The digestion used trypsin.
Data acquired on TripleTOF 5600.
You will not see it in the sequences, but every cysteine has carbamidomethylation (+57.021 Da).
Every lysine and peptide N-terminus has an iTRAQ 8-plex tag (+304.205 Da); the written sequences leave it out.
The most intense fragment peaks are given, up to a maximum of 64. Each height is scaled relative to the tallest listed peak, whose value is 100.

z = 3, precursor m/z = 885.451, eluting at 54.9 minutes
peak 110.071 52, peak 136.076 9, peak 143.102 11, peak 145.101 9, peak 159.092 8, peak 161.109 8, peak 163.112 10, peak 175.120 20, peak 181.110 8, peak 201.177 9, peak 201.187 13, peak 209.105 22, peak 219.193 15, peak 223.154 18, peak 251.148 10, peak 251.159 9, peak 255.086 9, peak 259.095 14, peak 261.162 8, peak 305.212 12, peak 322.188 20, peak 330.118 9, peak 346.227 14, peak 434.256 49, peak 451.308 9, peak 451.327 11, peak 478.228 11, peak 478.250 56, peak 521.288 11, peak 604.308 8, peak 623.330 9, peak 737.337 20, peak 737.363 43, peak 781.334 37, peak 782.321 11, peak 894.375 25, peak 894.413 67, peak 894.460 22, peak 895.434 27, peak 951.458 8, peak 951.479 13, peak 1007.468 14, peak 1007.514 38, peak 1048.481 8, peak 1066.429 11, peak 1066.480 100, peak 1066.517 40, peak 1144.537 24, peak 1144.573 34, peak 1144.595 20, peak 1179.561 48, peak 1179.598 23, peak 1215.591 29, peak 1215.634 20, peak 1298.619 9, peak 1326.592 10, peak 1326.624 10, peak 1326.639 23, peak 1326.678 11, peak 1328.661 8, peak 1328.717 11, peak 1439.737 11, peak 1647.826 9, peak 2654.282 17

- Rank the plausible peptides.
  ESTDVDDLFIAHIIGMDTMAR
Probability: 99%

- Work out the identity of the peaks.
  1066.480 (b7), 894.413 (y8), 478.250 (y4), 110.071 (immonium H), 434.256 (b1), 1179.561 (b8), 737.363 (b4), 1007.514 (y9), 781.334 (y7), 1144.573 (y10), 1215.591 (y11), 1326.639 (b9), 209.105 (int(AH)), 322.188 (int(IAH)), 175.120 (y1), 305.212 (intact tag), 1439.737 (b10), 521.288 (b2), 1647.826 (b12), 261.162 (int(LF)), 181.110 (int(AH-CO)), 951.458 (b6), 1328.661 (y12), 1048.481 (b7-H2O)

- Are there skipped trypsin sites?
  None were missed.

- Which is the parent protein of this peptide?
  Xylose isomerase (Ahy_A03g013065, A0A445DUP5), residues 385 to 405.

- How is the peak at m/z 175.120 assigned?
  The signal at m/z 175.120 corresponds to y1, namely the last residue (R), charge 1+.

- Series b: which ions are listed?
  b1, b2, b4, b6, b7, b8, b9, b10 and b12.